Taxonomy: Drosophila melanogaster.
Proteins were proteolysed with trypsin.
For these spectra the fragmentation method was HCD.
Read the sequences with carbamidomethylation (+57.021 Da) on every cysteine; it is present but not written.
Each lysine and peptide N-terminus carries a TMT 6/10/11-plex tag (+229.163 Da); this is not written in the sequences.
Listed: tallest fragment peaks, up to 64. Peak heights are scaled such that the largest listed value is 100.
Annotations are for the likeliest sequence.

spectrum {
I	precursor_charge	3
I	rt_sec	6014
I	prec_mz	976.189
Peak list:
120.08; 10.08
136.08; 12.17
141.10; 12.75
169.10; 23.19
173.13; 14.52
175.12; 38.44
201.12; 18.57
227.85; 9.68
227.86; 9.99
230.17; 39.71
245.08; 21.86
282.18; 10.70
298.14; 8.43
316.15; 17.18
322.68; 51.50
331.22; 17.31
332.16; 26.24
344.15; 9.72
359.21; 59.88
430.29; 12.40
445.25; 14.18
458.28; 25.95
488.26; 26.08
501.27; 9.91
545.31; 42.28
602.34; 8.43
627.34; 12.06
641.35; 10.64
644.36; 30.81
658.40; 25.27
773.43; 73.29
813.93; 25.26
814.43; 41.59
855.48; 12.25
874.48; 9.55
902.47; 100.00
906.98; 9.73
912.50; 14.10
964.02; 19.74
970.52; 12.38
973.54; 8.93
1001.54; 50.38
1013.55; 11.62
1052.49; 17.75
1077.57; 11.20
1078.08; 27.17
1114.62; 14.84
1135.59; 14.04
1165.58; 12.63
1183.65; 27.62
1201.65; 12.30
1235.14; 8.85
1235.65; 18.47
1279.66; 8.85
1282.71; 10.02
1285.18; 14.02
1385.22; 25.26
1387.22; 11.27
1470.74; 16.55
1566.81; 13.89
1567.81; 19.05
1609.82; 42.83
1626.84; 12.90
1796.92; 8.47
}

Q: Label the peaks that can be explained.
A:
* 120.08 = immonium F
* 136.08 = immonium Y
* 141.10 = internal PA-CO
* 169.10 = internal PA
* 173.13 = internal SI-CO
* 175.12 = y1
* 201.12 = internal SI
* 230.17 = intact tag
* 245.08 = internal DE
* 298.14 = internal SID-H2O
* 316.15 = internal SID
* 322.68 = y5++
* 331.22 = a1
* 332.16 = internal PAY
* 344.15 = internal DEV
* 359.21 = b1
* 430.29 = a2
* 445.25 = internal PAYL
* 458.28 = b2
* 488.26 = y4
* 545.31 = b3
* 627.34 = y5-NH3
* 644.36 = y5
* 658.40 = b4
* 773.43 = b5
* 813.93 = y13++
* 814.43 = y13++ isotope
* 874.48 = a6
* 902.47 = b6
* 906.98 = y15++
* 970.52 = precursor-NH3+++
* 973.54 = a7
* 1001.54 = b7
* 1052.49 = y8-NH3
* 1077.57 = y18++
* 1078.08 = y18++ isotope
* 1114.62 = b8
* 1165.58 = y9-NH3
* 1183.65 = b9-H2O
* 1201.65 = b9
* 1235.14 = y21++
* 1235.65 = y21++ isotope
* 1282.71 = b10-H2O
* 1609.82 = y13-NH3
* 1626.84 = y13

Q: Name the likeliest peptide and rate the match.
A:
1. EVSIDEVLSVPAYLLFYDRGQQR | 0.99

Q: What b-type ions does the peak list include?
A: b1, b2, b3, b4, b5, b6, b7, b8 and b9.